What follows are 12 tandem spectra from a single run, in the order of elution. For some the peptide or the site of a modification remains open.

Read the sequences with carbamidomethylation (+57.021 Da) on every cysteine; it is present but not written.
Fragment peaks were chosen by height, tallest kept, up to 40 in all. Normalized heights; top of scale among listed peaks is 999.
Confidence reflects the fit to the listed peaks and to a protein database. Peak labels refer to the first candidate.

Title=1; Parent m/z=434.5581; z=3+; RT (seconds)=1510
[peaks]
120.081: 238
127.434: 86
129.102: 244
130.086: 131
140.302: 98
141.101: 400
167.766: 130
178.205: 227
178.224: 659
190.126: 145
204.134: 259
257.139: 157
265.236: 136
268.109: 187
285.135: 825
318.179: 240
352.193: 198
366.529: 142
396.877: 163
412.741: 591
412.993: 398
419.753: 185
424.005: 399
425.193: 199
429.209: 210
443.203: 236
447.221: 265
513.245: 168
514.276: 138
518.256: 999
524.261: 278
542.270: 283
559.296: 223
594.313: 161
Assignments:
y2	204.13
y3	318.18
y4	447.22
y5	518.26
b2	285.14
b4	443.20
b5	542.27
y1-18	129.10
y1-17	130.09
y4-18	429.21
b4-18	425.19
b5-18	524.26
a2	257.14
a5	514.28
Imm-F	120.08
Peptide: FHGTVK[GG]AENGK, probability 99%
Precursor mass error: +0.1 ppm
Share of listed intensity explained: 50%
Order not fixed by the main ion series: F1-H2, G3-T4, G10-K11

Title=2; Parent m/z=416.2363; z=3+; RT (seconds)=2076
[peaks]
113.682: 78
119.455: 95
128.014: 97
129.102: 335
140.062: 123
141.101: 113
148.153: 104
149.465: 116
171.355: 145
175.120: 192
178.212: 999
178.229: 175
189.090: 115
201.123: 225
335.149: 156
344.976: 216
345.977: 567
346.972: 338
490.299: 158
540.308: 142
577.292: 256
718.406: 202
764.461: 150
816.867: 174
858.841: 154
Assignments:
y1	175.12
y2	335.15
y3	577.29
b5-17	540.31
Peptide: KVTEVIK[GG]CR, probability 90%
Precursor mass error: +0.6 ppm
Share of listed intensity explained: 14%
Order not fixed by the main ion series: K1-I6

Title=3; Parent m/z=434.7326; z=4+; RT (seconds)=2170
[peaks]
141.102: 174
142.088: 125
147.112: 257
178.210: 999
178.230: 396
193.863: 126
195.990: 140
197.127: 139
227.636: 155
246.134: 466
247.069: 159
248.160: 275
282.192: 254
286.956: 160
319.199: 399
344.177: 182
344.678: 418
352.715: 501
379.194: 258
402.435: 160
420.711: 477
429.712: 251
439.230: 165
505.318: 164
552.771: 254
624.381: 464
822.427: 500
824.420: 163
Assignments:
y1	147.11
y2	248.16
y3	319.20
b6^2	344.68
b10^2	552.77
b7-18^2	379.19
b8-18^2	429.71
Peptide: HLTHAQSTLDAK[GG]ATK, probability 90%
Precursor mass error: -0.0 ppm
Share of listed intensity explained: 26%
Order not fixed by the main ion series: H1-Q6, S7-D10, A11-K12

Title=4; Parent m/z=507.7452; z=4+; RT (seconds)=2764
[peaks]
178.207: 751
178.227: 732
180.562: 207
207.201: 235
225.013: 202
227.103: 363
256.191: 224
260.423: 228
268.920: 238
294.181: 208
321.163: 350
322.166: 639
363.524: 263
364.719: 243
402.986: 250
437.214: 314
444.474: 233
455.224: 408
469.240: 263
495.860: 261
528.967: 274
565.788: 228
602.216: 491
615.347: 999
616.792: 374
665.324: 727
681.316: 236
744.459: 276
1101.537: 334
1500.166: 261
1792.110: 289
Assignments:
y5	615.35
y6^2	364.72
y9	1101.54
y10^2	616.79
y11^2	665.32
b3-18	455.22
b5-18	681.32
internal-K[GG]PE	469.24
internal-PMEED	602.22
Peptide: ETK[GG]PEPMEEDLPENKK, probability 90%
Precursor mass error: -0.0 ppm
Share of listed intensity explained: 37%
Order not fixed by the main ion series: E1-E5, E8-D10, P12-K16

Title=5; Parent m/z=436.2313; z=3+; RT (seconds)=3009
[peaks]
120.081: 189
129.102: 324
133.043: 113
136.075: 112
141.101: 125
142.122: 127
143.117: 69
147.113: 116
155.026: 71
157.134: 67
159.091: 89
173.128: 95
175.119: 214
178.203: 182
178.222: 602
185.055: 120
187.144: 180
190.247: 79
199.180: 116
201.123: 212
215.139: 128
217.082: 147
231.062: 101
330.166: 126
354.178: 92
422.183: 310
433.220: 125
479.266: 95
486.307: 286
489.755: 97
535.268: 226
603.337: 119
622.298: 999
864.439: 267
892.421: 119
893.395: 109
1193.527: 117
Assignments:
y1	175.12
y3	422.18
y4	535.27
y5	622.30
y6	864.44
b2	215.14
b3	330.17
a2	187.14
Imm-C(cam)	133.04
Peptide: LTDLK[GG]SLCSR, probability 99%
Precursor mass error: +0.8 ppm
Share of listed intensity explained: 38%
Order not fixed by the main ion series: L1-T2, C8-S9

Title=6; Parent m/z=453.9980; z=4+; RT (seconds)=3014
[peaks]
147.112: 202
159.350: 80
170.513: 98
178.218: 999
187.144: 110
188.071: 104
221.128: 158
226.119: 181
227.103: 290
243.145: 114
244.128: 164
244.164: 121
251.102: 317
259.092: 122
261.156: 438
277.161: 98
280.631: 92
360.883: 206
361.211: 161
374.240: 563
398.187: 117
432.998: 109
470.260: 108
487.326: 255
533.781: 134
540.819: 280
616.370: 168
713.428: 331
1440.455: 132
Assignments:
y1	147.11
y2	261.16
y3	374.24
y4	487.33
y4^2	244.16
y5	616.37
b6	713.43
b8^2	470.26
y2-18	243.15
y2-17	244.13
Peptide: KGAK[GG]LTPEEEEILNK, probability 70%; alternatively K[GG]GAKLTPEEEEILNK, probability 25%
The doubt is over which residue is modified.

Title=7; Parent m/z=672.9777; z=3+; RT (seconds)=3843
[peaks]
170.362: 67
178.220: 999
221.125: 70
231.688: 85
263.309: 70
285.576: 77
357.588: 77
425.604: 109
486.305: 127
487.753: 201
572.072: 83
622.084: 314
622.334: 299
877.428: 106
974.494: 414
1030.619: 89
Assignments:
y3	486.31
y6	877.43
y7	974.49
y7^2	487.75
Peptide: EDGGYTFTATPEDFPK[GG]K, probability 50%; alternatively EDGGYTFTATPEDFPKK[GG], probability 5%
The doubt is over which residue is modified.

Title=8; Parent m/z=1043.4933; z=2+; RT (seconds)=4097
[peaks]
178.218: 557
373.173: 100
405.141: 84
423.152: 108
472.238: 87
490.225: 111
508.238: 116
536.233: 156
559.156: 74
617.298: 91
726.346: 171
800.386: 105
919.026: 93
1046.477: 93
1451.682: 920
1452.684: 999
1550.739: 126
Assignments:
y11	1451.68
y11^2	726.35
y12	1550.74
b4	423.15
b5	536.23
b4-18	405.14
b6-18	617.30
a5	508.24
internal-GSDI	373.17
y11 isotope	1452.68
Peptide: YGSDIVPFSK[GG]VDEEQMK, probability 55%; alternatively YGSDIVPFSKVDEEQMK[GG], probability 5%
The doubt is over which residue is modified.

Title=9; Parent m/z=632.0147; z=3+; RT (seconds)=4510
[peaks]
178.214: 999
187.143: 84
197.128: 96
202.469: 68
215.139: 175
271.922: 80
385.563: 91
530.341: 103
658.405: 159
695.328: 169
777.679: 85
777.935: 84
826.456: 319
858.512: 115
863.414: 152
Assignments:
y3	530.34
y4	658.41
y6	858.51
y12^2	777.94
y13^2	826.46
b6	695.33
a2	215.14
Peptide: ELPPEEELVSLQLK[GG]R, probability 90%
Precursor mass error: +0.8 ppm
Share of listed intensity explained: 40%
Order not fixed by the main ion series: E1-L2, P4-E6, E7-V9, S10-L11, L13-R15

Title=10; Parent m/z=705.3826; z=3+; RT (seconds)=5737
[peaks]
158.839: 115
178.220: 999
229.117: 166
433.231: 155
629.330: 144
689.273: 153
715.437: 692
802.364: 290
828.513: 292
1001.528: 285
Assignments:
y7	715.44
y8	828.51
b2	229.12
b5	689.27
b6	802.36
Peptide: IDYCHLIEK[GG]LGGLVIEK, probability 90%
Precursor mass error: +0.9 ppm
Share of listed intensity explained: 48%
Order not fixed by the main ion series: I1-D2, Y3-H5, I7-K9, G11-K17

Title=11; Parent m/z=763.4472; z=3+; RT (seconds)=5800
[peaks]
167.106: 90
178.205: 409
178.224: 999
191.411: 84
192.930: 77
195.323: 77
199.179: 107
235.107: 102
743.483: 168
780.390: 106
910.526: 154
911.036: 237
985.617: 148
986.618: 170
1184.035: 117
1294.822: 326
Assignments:
y7	743.48
y8	985.62
y11	1294.82
y15^2	910.53
a2	199.18
y8 isotope	986.62
Peptide: LLNQPNQWPLVK[GG]ATIGLIR, probability 60%

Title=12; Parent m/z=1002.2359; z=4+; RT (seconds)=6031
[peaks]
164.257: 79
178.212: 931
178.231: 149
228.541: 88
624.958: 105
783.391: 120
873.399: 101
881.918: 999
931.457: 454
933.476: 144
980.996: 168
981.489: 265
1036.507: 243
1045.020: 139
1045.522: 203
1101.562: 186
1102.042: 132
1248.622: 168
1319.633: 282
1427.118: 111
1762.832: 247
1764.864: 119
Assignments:
y8	933.48
y11	1248.62
y12	1319.63
y16	1762.83
y16^2	881.92
y17^2	931.46
y18^2	981.00
y19^2	1045.02
y20^2	1101.56
y16-17^2	873.40
y19-17^2	1036.51
y18^2 isotope	981.49
y19^2 isotope	1045.52
Peptide: TAVDCAEQNSK[GG]IMELLQVVPSCVASLDDVAETDRK, probability 60%

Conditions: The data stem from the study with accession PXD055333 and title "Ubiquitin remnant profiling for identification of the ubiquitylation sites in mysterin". This sample is of Homo sapiens origin. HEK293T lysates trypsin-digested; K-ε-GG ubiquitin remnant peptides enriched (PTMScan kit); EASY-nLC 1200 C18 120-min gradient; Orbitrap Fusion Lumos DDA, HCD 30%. Sample details: strain: HEK293T; material: cells; genotype: mysterin wild type overexpression; extract: K-ε-GG ubiquitin remnant peptide enrichment. The peptides come from proteins digested with trypsin. Spectra were recorded on Orbitrap Fusion Lumos using HCD fragmentation.